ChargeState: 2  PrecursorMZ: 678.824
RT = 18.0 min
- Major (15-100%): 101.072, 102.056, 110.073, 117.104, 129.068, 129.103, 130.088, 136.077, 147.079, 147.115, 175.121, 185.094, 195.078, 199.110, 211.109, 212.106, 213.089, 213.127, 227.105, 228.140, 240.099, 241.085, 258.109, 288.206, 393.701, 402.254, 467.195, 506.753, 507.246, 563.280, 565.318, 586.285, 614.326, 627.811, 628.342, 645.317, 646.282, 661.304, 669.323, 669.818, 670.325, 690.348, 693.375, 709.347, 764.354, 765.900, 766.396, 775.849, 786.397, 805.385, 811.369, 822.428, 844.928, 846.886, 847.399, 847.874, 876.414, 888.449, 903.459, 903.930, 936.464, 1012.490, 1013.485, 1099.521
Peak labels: [(101.072, "imm Q"), (102.056, "a1"), (136.077, "imm Y"), (175.121, "y1"), (240.099, "b2-18"), (241.085, "b2-17"), (258.109, "b2"), (402.254, "y4"), (565.318, "y5"), (669.818, "prec-18(2+)"), (670.325, "prec-18(2+) iso1"), (693.375, "y6"), (805.385, "y7-17"), (822.428, "y7"), (936.464, "y8"), (1099.521, "y9")]
Top hit: EQYNEQYGAVR
Conf.: very high
Formula: C58H85N17O21 | Calculated mass: 1355.6106 Da | Bond coverage: 7 of 10 | Observed mass: 1355.633 Da | Peptide ends: one end was not made by the enzyme | Order taken from the database: E1-Q2, G8-V10

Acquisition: The sample was taken from Homo sapiens. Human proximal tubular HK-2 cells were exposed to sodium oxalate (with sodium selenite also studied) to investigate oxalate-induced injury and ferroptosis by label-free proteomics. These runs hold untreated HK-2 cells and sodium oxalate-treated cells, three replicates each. Conditions of this sample: strain: HK-2; material: cells; treatment: sodium oxalate. Proteolysis was carried out with trypsin. The peptide ions were fragmented by HCD; the mass spectrometer was Q Exactive.